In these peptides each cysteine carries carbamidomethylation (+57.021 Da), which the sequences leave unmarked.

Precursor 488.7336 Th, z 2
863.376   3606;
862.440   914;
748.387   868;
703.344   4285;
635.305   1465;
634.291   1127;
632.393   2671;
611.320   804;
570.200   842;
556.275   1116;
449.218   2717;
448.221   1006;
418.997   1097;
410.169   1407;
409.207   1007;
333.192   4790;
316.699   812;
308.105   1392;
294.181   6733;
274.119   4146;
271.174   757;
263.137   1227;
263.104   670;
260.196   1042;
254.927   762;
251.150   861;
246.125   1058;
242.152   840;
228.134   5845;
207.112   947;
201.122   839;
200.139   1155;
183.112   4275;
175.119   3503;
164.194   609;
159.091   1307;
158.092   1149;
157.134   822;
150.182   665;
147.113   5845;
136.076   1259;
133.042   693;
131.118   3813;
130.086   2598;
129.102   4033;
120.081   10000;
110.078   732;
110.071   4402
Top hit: ICFFDFK, 0.99
Molecular formula: C48H65N9O11S | Theoretical neutral mass: 975.4524 Da | Bonds covered: 6 of 6 | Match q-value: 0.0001 | Protein: Delta(14)-sterol reductase TM7SF2 (TM7SF2, O76062) | Order not shown by the fragments: none
Interpreted peaks:
F immonium 120.081
y(1)-H2O 129.102
y(1)-NH3 130.086
C(cam) immonium 133.042
y(1) 147.113
a(2) 246.125
b(2) 274.119
y(2) 294.181
y(3) 409.207
internal FFD 410.169
y(4) 556.275
internal CFFD 570.200
y(5) 703.344
y(6) 863.376

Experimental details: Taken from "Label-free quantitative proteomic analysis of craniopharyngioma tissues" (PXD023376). The specimen is from Homo sapiens. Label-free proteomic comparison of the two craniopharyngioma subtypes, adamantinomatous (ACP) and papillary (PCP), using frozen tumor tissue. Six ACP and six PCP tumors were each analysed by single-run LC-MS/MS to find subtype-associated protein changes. The sample: material: tumor tissue; clinical group: adamantinomatous craniopharyngioma. Proteolytic enzyme: trypsin. Note that the data were acquired on Q Exactive Plus with HCD fragmentation.